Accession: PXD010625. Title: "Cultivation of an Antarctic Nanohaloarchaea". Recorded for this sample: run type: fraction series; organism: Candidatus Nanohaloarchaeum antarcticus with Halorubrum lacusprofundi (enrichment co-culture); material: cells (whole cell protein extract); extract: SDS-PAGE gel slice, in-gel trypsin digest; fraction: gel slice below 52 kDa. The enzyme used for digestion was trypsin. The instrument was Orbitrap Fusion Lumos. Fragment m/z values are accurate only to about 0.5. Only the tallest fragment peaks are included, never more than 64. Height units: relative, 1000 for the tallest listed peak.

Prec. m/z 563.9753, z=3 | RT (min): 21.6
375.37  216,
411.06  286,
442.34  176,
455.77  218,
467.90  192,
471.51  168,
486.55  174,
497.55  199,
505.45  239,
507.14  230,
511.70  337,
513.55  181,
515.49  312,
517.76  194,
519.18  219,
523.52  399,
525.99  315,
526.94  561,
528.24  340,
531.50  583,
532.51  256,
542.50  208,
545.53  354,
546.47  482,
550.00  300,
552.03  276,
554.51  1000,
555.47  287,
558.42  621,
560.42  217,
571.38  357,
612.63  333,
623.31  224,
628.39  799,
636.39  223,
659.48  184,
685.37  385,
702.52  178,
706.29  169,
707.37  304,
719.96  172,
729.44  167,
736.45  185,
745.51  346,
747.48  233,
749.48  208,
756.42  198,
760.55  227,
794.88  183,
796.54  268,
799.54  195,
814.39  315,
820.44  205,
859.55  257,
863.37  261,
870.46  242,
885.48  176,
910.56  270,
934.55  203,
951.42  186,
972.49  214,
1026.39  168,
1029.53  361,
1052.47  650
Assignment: DRH(+57.02)AVLANKGPVAER
Match probability: 45%
Not ruled out: D(+57.02)RHAVLANKGPVAER (20%)
Observed mass: 1688.904 Da
Annotation, taking the likeliest candidate: y5 at 571.38, y6 at 628.39, y7 at 756.42, y8 at 870.46, y9^2 at 471.51, y10^2 at 528.24, y12^2 at 612.63, y14^3 at 525.99, b5 at 636.39, b6 at 749.48, b7 at 820.44, b7^2 at 411.06, b8 at 934.55, b8^2 at 467.90, b10^2 at 560.42, y3 or b6^2 at 375.37